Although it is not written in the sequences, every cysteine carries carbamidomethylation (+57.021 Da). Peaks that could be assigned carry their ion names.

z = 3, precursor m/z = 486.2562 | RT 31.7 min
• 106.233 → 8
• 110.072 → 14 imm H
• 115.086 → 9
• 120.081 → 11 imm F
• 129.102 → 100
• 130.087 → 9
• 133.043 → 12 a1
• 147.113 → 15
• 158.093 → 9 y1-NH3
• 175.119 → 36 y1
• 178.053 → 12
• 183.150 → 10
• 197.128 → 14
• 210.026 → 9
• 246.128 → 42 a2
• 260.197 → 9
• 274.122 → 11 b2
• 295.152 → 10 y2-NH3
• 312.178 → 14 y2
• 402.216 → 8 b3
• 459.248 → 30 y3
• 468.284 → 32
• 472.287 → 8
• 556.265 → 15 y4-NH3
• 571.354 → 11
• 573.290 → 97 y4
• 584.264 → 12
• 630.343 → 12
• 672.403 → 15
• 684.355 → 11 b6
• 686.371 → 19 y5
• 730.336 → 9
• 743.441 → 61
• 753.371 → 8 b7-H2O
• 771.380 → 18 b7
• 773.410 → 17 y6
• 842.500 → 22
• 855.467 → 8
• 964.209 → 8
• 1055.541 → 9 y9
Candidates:
1) CLKPANSLNFHR (confidence 99%)
Mods: only the fixed ones
Elemental formula: C63H101N21O17S
Calculated mass: 1455.7405 Da
Mass error: +4.3 ppm
Intensity explained: 50%
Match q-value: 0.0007
Precursor neutral mass: 1455.747 Da
Peptide ends: one end was not made by the enzyme
Order not shown by the fragments: C1-L2, P4-N6

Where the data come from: Cleavage enzyme: trypsin. Recorded with HCD fragmentation (instrument: Q Exactive).